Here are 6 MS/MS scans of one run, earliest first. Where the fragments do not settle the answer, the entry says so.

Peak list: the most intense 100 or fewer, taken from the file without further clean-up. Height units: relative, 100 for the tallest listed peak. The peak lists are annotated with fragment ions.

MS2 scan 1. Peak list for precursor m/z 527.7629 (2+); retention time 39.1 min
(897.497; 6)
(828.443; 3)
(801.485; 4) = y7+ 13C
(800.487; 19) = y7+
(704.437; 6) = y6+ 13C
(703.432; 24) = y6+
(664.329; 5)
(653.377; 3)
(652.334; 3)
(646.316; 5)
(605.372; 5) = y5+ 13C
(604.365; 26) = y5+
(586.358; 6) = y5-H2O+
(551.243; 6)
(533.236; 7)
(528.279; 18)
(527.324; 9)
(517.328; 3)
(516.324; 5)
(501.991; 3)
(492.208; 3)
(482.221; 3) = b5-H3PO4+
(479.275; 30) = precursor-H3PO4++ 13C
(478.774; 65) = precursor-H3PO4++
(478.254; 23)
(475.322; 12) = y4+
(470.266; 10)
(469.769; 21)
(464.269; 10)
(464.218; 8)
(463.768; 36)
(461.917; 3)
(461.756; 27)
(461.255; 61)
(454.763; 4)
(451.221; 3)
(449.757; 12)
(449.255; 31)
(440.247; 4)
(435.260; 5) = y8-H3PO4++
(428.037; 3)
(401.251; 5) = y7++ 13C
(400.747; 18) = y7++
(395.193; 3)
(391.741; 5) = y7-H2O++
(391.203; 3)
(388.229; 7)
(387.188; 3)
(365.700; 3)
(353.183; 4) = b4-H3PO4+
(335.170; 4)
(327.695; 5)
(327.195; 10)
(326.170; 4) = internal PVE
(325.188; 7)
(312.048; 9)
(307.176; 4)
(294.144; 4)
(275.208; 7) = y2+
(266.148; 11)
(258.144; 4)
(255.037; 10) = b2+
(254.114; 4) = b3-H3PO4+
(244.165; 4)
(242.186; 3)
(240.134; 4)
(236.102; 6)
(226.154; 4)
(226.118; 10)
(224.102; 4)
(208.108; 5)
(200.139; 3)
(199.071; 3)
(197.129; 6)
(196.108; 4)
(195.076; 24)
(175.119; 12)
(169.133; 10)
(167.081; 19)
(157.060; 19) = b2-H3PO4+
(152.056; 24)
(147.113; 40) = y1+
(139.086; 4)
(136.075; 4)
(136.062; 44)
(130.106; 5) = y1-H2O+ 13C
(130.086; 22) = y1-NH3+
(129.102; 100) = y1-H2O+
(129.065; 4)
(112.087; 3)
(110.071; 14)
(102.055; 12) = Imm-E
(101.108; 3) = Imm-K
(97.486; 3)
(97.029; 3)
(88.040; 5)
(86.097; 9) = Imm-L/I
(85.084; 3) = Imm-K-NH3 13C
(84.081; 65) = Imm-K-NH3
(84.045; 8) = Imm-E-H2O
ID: SS(ph)PVESLKK
How sure: 95%
Modified residues: phosphorylation on S2
Precursor mass error: +0.5 ppm
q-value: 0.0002
Order not fixed by the main ion series: S1-S2, S6-L7

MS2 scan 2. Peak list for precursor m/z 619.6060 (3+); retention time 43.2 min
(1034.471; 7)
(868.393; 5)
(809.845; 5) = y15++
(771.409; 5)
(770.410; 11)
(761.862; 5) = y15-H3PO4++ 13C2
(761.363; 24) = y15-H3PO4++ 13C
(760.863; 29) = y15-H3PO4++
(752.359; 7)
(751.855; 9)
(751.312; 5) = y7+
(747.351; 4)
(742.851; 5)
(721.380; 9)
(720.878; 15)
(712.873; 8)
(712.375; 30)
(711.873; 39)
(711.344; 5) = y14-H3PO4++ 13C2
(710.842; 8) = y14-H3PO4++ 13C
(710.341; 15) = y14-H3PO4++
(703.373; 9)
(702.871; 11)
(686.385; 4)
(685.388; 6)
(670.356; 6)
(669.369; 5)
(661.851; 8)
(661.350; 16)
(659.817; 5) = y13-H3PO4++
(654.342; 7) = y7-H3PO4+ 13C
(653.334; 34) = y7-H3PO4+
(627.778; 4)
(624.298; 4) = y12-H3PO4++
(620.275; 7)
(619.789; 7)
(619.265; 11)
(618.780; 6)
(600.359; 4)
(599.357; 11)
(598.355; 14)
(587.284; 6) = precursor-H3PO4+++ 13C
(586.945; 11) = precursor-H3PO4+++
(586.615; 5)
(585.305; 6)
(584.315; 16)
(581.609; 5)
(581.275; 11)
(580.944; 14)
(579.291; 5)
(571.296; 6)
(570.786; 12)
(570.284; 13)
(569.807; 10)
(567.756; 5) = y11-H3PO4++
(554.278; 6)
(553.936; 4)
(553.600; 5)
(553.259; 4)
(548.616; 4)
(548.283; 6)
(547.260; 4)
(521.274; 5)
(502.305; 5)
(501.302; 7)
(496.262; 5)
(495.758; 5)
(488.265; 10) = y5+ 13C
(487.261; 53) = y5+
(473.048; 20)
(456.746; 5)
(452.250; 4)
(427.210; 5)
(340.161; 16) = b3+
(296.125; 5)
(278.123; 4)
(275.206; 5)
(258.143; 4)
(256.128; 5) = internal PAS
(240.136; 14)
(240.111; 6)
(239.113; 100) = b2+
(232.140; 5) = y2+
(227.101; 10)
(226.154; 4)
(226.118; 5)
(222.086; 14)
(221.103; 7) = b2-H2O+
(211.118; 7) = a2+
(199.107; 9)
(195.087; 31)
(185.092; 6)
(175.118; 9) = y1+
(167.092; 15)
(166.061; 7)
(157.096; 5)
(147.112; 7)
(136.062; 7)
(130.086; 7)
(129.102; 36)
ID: THTTALTGRS(ph)PS(ph)PASGR
How sure: 95%
Modified residues: phosphorylation on S10 and phosphorylation on S12
Precursor mass error: -0.9 ppm
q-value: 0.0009
Order not fixed by the main ion series: T1-H2, T4-S10, P11-S12, P13-S15

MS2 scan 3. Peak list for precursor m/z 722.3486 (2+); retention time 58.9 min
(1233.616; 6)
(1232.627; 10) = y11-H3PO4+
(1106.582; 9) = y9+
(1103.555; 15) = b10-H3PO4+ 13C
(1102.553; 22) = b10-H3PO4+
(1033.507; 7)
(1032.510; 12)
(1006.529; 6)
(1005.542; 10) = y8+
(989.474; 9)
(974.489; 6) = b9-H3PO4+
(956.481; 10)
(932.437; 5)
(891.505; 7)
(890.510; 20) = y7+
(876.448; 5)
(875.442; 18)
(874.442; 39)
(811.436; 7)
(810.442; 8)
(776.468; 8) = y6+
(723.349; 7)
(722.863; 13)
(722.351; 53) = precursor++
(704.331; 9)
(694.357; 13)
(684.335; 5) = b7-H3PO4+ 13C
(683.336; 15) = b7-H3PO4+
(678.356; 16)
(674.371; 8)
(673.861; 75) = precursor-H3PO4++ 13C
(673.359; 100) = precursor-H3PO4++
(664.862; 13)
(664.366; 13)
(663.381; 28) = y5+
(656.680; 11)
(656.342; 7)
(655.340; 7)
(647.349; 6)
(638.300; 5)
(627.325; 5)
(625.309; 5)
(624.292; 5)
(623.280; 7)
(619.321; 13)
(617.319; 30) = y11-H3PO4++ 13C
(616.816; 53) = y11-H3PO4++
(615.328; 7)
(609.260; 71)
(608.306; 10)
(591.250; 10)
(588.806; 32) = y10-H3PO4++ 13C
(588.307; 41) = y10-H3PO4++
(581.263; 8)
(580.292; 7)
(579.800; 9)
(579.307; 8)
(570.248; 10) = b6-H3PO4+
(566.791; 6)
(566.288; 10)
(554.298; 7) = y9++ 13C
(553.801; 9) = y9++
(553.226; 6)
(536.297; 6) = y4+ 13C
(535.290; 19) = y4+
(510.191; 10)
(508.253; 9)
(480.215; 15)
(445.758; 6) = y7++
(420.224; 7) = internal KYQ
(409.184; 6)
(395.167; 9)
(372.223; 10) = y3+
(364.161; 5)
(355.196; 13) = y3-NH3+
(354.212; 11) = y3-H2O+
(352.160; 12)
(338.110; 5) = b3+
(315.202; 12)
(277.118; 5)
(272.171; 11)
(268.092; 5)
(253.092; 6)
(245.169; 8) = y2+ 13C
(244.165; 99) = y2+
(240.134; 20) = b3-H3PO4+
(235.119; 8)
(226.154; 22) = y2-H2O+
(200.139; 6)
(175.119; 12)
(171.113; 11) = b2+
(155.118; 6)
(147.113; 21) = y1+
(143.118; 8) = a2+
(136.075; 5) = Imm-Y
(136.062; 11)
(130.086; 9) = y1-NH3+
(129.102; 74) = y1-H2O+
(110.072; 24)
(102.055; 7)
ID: IGS(ph)TDNIKYQPK
How sure: 99%
Modified residues: phosphorylation on S3
Precursor mass error: +1.4 ppm
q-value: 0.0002
Order not fixed by the main ion series: I1-G2

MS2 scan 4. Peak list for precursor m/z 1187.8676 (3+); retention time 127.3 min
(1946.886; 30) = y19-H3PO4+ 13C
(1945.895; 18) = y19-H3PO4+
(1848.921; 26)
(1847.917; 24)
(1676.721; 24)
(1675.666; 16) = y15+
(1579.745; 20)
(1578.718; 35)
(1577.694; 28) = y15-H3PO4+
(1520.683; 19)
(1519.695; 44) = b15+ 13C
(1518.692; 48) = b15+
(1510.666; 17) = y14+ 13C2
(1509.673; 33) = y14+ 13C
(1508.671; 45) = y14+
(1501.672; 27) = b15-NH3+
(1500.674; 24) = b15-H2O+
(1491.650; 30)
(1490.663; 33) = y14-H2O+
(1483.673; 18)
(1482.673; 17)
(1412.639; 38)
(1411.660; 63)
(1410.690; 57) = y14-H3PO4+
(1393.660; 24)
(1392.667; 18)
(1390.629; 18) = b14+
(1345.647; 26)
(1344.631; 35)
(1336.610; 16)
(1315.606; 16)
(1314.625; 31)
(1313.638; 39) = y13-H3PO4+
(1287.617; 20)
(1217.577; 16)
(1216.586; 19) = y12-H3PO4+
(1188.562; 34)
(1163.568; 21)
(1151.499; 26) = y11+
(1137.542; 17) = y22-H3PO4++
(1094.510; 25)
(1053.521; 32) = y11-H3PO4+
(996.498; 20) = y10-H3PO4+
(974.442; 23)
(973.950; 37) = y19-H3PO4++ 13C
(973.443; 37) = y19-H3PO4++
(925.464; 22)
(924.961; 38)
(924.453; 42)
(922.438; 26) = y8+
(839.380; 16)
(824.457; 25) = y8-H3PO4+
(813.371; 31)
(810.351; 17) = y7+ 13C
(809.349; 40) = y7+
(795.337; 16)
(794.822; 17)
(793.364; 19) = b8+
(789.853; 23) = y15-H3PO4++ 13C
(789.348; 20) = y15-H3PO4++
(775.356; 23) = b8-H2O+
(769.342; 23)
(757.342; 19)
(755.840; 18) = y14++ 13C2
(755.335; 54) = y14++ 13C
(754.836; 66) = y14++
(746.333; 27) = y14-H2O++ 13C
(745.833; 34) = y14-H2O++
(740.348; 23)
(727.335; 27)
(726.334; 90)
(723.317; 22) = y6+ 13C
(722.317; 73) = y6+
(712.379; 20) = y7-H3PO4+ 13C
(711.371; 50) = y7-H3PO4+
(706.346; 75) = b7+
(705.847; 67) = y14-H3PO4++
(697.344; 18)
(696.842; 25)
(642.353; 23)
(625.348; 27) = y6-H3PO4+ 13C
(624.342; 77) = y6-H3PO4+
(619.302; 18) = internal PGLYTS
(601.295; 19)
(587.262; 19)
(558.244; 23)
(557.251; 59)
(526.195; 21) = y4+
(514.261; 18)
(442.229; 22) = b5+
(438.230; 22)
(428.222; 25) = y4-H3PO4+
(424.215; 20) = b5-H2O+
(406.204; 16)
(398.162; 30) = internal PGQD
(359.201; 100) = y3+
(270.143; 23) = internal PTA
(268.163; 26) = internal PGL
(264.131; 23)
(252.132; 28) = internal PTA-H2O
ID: SSPGLYTSPGQDSLQPTAVS(ph)PPYGGDISPVS(ph)PSR
How sure: 98%
Modified residues: phosphorylation on S20 and phosphorylation on S31
Precursor mass error: +1.7 ppm
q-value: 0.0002
Order not fixed by the main ion series: S1-L5, Y6-T7, P9-L14, P16-V19, P21-Y23, G24-D26, P29-V30, P32-R34

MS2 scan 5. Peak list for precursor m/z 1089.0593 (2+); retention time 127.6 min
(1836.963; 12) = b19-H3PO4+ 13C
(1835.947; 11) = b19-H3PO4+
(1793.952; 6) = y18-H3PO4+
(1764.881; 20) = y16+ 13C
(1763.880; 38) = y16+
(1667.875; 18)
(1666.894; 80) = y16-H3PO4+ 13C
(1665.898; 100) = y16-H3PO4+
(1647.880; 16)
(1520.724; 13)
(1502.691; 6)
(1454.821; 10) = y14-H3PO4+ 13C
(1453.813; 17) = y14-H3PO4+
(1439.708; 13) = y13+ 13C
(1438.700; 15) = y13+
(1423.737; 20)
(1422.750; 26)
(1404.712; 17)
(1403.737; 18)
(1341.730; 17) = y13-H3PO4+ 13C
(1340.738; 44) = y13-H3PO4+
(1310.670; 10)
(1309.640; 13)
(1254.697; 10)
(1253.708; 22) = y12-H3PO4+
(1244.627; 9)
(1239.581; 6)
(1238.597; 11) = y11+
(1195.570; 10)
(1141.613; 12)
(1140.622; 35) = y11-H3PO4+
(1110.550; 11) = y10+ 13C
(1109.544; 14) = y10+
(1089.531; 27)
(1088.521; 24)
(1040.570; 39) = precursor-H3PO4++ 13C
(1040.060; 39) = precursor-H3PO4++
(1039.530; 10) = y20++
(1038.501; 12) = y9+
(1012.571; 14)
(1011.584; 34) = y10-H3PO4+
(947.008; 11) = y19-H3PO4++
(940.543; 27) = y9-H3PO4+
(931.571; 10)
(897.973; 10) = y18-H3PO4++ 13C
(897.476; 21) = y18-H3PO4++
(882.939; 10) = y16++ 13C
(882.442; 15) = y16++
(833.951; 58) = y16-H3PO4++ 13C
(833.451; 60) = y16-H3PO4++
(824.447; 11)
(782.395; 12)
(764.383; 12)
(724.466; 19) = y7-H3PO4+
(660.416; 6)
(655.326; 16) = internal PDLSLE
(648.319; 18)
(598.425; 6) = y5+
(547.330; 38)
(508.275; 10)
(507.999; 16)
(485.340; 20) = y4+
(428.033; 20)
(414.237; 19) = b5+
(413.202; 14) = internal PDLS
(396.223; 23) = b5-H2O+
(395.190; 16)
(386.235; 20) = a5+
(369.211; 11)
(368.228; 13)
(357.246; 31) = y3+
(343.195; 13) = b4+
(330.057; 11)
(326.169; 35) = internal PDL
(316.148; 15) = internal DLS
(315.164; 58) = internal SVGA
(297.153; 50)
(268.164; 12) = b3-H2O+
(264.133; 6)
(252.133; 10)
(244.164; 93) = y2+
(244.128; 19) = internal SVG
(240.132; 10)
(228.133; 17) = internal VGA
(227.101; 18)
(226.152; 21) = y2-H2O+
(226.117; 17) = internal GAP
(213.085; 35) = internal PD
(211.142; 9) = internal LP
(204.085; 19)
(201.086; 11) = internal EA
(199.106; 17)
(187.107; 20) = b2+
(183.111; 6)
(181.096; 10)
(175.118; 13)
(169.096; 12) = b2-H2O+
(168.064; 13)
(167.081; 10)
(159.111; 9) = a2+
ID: VSVGAPDLSLEASEGS(ph)IKLPK
How sure: 95%
Modified residues: phosphorylation on S16
Precursor mass error: +0.6 ppm
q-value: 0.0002
Order not fixed by the main ion series: V3-G4, P6-L8, S9-L10, S13-S16, P20-K21

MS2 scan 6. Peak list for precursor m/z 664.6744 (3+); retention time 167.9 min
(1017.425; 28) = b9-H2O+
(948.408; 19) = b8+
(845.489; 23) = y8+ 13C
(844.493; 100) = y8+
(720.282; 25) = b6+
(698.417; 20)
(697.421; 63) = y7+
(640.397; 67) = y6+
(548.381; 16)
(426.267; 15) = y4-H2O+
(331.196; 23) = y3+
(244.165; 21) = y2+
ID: LPS(ph)INDLDSIFGPVLSPK
How sure: 75%
Close rivals: LPSINDLDS(ph)IFGPVLSPK [10%]
Same sequence; the site is what is uncertain.

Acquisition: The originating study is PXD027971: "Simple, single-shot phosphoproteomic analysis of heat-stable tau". The study's record names Macaca mulatta and Rattus norvegicus. Sample details: material: dorsolateral prefrontal cortex; time: 25.3 years of age; age group: aged; extract: heat-stable fraction, TiO2 phosphopeptide enrichment. enzyme=trypsin. The experiment used Q Exactive as its mass spectrometer.